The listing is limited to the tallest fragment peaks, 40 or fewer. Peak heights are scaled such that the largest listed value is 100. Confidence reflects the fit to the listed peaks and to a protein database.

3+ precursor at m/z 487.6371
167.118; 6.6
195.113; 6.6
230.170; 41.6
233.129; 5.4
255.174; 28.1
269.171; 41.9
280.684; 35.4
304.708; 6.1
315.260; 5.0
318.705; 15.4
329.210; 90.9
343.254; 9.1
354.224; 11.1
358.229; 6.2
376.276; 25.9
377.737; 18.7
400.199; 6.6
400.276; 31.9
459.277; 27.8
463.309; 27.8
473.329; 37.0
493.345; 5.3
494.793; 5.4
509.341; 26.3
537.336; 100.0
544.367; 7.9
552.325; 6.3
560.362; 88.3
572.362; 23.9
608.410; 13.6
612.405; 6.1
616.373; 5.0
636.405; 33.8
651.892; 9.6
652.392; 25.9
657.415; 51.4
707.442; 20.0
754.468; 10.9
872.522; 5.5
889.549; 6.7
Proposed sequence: [TMT6plex]-LGHVAPPPSK[TMT6plex]
Match probability: 0.99
Alternatives: none
Modified residues: a TMT 6/10/11-plex tag on the N-terminus and a TMT 6/10/11-plex tag on K10; Chemical formula: C62[13C]8H115N15[15N]2O16; Precursor error: -1.5 ppm; Explained intensity: 76%; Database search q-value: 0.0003; Measured neutral mass: 1459.889 Da; Residues whose order the peaks leave open: none
Fragment annotation: [(376.276, "y1"), (463.309, "y2"), (560.362, "y3"), (280.684, "y3++"), (657.415, "y4"), (329.210, "y4++"), (754.468, "y5"), (377.737, "y5++"), (343.254, "b1"), (400.276, "b2"), (537.336, "b3"), (269.171, "b3++"), (636.405, "b4"), (318.705, "b4++"), (707.442, "b5"), (354.224, "b5++"), (315.260, "a1"), (509.341, "a3"), (608.410, "a4"), (167.118, "internal PP-CO"), (195.113, "internal PP"), (230.170, "tag ion")]

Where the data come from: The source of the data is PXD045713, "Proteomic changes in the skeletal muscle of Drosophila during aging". Organism: Drosophila melanogaster. The sample: run type: fraction series; strain: w1118; material: thorax (skeletal muscle), male; mixed conditions: age 1 week and 8 weeks; fraction: 3. Protease for the digest: trypsin. MS2 spectra: HCD, acquired on Orbitrap Fusion.